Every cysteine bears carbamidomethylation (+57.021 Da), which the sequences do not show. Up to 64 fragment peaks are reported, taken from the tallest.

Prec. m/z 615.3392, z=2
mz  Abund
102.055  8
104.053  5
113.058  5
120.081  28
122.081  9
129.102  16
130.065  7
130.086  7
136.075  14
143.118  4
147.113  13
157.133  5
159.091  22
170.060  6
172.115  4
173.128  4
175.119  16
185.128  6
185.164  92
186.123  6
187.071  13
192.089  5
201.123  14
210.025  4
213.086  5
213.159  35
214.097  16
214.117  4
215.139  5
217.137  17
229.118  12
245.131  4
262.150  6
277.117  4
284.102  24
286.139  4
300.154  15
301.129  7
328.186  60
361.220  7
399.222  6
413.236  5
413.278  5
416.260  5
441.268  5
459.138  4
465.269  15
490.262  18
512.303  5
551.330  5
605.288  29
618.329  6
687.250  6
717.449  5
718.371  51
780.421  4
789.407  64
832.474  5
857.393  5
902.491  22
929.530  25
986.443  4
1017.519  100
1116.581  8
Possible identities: {"LVDLALDEVSR": "99%"}
Mods: none
Monoisotopic mass: 1228.6663 Da
Precursor error: -2.0 ppm
Intensity explained: 63%
Bonds covered: 10 of 10
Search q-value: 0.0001
Observed mass: 1228.664 Da
Marked peaks: 102.055 is immonium E, 157.133 is internal LA-CO, 175.119 is y1+, 185.128 is internal LA, 185.164 is a2+, 201.123 is internal DL-CO, 213.159 is b2+, 229.118 is internal DL, 262.150 is y2+, 300.154 is internal DLA, 328.186 is b3+, 361.220 is y3+, 399.222 is internal VDLA, 413.236 is internal DLAL, 413.278 is a4+, 441.268 is b4+, 490.262 is y4+, 512.303 is b5+, 605.288 is y5+, 718.371 is y6+, 789.407 is y7+, 902.491 is y8+, 1017.519 is y9+, 1116.581 is y10+

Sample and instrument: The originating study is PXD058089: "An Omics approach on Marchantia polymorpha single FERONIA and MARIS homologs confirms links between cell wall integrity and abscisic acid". Organism of origin: Marchantia polymorpha. Conditions of this sample: run type: fraction series; material: thallus with rhizoids; pooled conditions: Tak-1, Tak-2, Mpfer-1, Mpmri-1; extract: strong cation exchange fractionation; fraction: SCX fraction 6. The enzyme used for digestion was trypsin. Setup: Q Exactive Plus, HCD.